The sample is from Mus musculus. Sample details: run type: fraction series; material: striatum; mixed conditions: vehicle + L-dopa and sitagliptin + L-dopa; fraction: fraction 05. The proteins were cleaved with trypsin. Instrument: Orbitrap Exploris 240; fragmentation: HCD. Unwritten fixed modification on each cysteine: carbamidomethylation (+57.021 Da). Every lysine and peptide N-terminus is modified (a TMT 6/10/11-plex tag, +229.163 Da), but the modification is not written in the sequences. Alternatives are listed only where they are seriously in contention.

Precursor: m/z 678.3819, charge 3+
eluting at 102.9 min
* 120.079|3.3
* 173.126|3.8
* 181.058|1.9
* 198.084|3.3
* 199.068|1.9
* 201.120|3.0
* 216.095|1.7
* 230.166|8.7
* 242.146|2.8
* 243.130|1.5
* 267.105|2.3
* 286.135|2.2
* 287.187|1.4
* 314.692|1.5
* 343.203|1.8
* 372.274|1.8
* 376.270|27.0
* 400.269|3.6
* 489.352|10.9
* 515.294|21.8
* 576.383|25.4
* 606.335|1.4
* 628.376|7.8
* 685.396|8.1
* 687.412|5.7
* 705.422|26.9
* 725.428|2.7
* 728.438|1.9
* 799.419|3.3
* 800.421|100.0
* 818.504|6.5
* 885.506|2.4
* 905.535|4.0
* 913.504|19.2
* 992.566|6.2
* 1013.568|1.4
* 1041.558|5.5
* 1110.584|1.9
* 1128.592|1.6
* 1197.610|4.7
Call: GIDLGDIQSSIESIK
Probability correct: 99%
Elemental formula: C83[13C]8H155N19[15N]2O30
Calculated monoisotopic mass: 2032.1458 Da
Error: -10.8 ppm
Explained intensity: 94%
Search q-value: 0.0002
Source protein: Oxysterol-binding protein-related protein 8 (Osbpl8, B9EJ86)
Location: 824-838
Organism: Mus musculus
Order not shown by the fragments: none
What each peak is:
int SI-CO 173.126
int QS-H2O 198.084
int SI 201.120
int QS 216.095
whole tag 230.166
int IQ 242.146
int IE 243.130
int DLG 286.135
b(1)+ 287.187
a(2)+ 372.274
y(1)+ 376.270
b(2)+ 400.269
y(2)+ 489.352
b(3)+ 515.294
y(3)+ 576.383
b(4)+ 628.376
b(5)+ 685.396
y(4)-H2O+ 687.412
y(4)+ 705.422
b(6)+ 800.421
y(5)+ 818.504
a(7)+ 885.506
y(6)+ 905.535
b(7)+ 913.504
y(7)+ 992.566
a(8)+ 1013.568
b(8)+ 1041.558
b(9)-H2O+ 1110.584
b(9)+ 1128.592
b(10)-H2O+ 1197.610